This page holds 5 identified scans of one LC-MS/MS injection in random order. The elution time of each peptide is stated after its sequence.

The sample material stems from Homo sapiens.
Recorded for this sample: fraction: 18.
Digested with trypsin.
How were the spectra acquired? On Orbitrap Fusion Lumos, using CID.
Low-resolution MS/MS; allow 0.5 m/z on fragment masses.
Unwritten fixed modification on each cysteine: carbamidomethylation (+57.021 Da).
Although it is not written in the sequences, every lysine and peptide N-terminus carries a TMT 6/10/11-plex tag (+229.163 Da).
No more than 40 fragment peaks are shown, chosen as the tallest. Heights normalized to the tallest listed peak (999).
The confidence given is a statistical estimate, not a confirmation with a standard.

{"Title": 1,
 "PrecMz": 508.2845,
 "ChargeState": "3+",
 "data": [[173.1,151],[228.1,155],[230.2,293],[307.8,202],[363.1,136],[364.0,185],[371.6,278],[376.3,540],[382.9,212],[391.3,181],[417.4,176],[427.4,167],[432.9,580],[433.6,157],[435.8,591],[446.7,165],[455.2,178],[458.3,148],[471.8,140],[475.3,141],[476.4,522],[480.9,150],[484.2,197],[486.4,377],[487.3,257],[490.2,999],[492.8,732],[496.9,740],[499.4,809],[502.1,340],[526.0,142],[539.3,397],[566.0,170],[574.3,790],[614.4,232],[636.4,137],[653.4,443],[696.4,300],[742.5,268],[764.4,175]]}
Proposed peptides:
1. QQQQQNYK | very high
Assignments:
m/z 376.3: y1
m/z 539.3: y2
m/z 653.4: y3
m/z 391.3: y4^2+
m/z 455.2: y5^2+
m/z 486.4: b2
m/z 614.4: b3
m/z 742.5: b4
m/z 371.6: b4^2+
m/z 435.8: b5^2+
m/z 492.8: b6^2+
m/z 574.3: b7^2+
m/z 636.4: y3-NH3
m/z 764.4: y4-NH3
m/z 458.3: a2
RT (min): 21.9

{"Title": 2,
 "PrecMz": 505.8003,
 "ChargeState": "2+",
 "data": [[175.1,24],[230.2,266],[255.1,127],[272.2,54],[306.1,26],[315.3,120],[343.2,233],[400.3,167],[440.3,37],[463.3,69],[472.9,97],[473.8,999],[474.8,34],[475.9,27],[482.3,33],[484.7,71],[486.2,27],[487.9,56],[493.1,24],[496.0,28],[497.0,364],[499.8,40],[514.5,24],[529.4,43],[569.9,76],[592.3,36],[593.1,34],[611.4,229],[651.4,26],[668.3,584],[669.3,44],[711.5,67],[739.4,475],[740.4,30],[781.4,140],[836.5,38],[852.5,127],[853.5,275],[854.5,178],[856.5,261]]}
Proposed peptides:
1. IGPNQPR | very high
Assignments:
m/z 175.1: y1
m/z 272.2: y2
m/z 306.1: y5^2+
m/z 668.3: y6
m/z 343.2: b1
m/z 739.4: b5
m/z 836.5: b6
m/z 255.1: y2-NH3
m/z 651.4: y6-NH3
m/z 315.3: a1
m/z 711.5: a5
m/z 400.3: y3 or b2
m/z 611.4: b4 or y5
m/z 497.0: precursor-H2O^2+
m/z 669.3: y6 iso1
m/z 740.4: b5 iso1
RT (min): 24.9

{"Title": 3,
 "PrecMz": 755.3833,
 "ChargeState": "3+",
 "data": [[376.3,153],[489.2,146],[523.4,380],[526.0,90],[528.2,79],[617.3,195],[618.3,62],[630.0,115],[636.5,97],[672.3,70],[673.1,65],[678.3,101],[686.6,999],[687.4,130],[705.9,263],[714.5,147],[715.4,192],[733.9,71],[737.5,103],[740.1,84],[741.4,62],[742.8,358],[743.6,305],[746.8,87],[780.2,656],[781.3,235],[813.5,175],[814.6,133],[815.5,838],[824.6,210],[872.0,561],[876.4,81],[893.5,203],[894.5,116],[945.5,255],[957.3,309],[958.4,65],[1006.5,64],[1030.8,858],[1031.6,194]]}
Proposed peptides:
1. NLAWVDSDQLLYQHFW | very high
Assignments:
m/z 489.2: y3
m/z 617.3: y4
m/z 780.2: y5
m/z 893.5: y6
m/z 1006.5: y7
m/z 528.2: b3
m/z 714.5: b4
m/z 813.5: b5
m/z 630.0: b9^2+
m/z 686.6: b10^2+
m/z 742.8: b11^2+
m/z 824.6: b12^2+
m/z 957.3: b14^2+
m/z 1030.8: b15^2+
m/z 876.4: y6-NH3
m/z 733.9: b11-H2O^2+
m/z 815.5: b12-H2O^2+
m/z 618.3: y4 iso1
m/z 781.3: y5 iso1
m/z 894.5: y6 iso1
RT (min): 150.9

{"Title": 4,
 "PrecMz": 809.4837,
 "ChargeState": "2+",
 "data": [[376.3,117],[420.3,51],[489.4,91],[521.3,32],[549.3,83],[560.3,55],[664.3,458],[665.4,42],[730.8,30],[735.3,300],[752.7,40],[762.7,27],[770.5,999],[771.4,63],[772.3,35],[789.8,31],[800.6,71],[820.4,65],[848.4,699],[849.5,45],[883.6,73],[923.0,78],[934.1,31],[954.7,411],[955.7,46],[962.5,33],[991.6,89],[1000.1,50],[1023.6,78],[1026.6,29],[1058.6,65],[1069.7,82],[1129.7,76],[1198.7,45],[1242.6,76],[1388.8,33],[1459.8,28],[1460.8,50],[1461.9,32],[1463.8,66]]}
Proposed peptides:
1. W[+3.9949]EDAIPLALK | high
Assignments:
m/z 376.3: y1
m/z 489.4: y2
m/z 560.3: y3
m/z 770.5: y5
m/z 883.6: y6
m/z 954.7: y7
m/z 1069.7: y8
m/z 1198.7: y9
m/z 420.3: b1
m/z 549.3: b2
m/z 664.3: b3
m/z 735.3: b4
m/z 848.4: b5
m/z 1058.6: b7
m/z 1129.7: b8
m/z 1242.6: b9
m/z 521.3: a2
m/z 820.4: a5
m/z 800.6: precursor-H2O^2+
m/z 665.4: b3 iso1
m/z 771.4: y5 iso1
m/z 849.5: b5 iso1
m/z 955.7: y7 iso1
RT (min): 118.2

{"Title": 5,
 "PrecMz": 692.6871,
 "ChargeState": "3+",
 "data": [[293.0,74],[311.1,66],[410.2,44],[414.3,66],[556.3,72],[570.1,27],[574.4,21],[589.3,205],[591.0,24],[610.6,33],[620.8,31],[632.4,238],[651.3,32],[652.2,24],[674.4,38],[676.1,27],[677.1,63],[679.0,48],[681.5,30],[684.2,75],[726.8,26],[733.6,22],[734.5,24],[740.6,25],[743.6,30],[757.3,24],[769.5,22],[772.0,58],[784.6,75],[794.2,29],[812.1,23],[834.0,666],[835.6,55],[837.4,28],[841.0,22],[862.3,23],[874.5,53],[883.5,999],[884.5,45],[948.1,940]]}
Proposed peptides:
1. AVYLGELPHDQDVVEY | very high
Assignments:
m/z 311.1: y2
m/z 410.2: y3
m/z 733.6: b5
m/z 784.6: b12^2+
m/z 834.0: b13^2+
m/z 883.5: b14^2+
m/z 948.1: b15^2+
RT (min): 103.7